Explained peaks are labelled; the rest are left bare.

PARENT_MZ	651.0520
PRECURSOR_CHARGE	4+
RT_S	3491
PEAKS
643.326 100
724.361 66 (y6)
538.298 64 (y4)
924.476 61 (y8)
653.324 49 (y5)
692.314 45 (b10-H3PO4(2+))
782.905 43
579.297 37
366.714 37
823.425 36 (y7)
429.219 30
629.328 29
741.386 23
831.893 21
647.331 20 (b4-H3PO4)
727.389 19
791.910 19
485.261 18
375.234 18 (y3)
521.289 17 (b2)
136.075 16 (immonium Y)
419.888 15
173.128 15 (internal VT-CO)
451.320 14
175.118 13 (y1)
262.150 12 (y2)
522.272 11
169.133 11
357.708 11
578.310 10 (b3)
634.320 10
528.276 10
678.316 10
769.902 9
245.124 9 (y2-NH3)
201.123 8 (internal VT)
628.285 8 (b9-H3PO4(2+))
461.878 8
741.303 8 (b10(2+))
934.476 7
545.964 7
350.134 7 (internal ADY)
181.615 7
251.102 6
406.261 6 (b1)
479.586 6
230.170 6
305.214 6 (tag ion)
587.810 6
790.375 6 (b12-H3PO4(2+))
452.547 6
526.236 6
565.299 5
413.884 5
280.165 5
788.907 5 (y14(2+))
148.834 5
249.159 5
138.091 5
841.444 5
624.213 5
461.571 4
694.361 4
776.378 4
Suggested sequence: [+304.2071]-TDGS[+79.9663]IS[+79.9663]GDRQPVTVADYISR
Certainty: secure, 99%
Formula: C97[13C]7H172N28[15N]2O43P2 | Theoretical neutral mass: 2600.1845 Da | Matched intensity: 46% | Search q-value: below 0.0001 | From protein: RNA-binding protein FXR2 (FXR2, P51116) | Taxon: Homo sapiens | Stretches of unproven order: S4-S6, G7-Q10, P11-V12

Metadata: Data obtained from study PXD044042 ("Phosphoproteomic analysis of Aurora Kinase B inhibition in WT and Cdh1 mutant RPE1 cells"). The sample material stems from Homo sapiens. Recorded for this sample: strain: RPE1; material: cells; tmt mix: wild type and Cdh1 mutant, barasertib and untreated. Digestion was done with trypsin. These are HCD spectra acquired on Orbitrap Eclipse.